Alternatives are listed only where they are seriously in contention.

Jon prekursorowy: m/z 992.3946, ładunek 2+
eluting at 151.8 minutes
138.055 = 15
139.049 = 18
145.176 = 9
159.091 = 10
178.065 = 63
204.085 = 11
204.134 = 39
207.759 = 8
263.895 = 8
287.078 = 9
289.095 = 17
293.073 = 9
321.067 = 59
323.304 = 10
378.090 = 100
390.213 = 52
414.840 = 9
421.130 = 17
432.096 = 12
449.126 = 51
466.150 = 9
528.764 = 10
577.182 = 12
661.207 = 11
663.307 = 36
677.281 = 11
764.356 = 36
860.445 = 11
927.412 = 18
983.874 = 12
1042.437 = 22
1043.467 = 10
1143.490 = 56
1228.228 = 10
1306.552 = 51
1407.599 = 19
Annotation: y2 +GK (204.134), y3 +W (390.213), y6 +GSE (663.307), y7 +T (764.356), y8 +Y (927.412), y9 +D (1042.437), y10 +T (1143.490), y11 +Y (1306.552), y12 +T (1407.599), b2 +C[+57.0215]C[+57.0215] (321.067), b3 +G (378.090), b4 +A (449.126), b5 +Q (577.182), b6-NH3 (661.207), a2 (293.073), a4 (421.130), precursor-NH3++ (983.874), internal C[+57.0215]GA (289.095), W immonium (159.091)
Suggested sequence: C[+57.0215]C[+57.0215]GAQTYTDYTGSEWGK (prob. 0.99)
Modified residues: carbamidomethylation on C1 and carbamidomethylation on C2
Chemical formula: C83H118N22O31S2
Calculated mass: 1982.7775 Da
Explained intensity: 73%
Backbone bonds with an ion: 12 of 16
Precursor neutral mass: 1982.775 Da

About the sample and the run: Species: Trichoplax sp. H2. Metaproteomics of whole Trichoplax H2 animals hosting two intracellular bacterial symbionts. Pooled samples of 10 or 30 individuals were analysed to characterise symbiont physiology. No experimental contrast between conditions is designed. Digestion of the proteins employed trypsin. For these measurements the instrument was Q Exactive and fragmentation was done by HCD.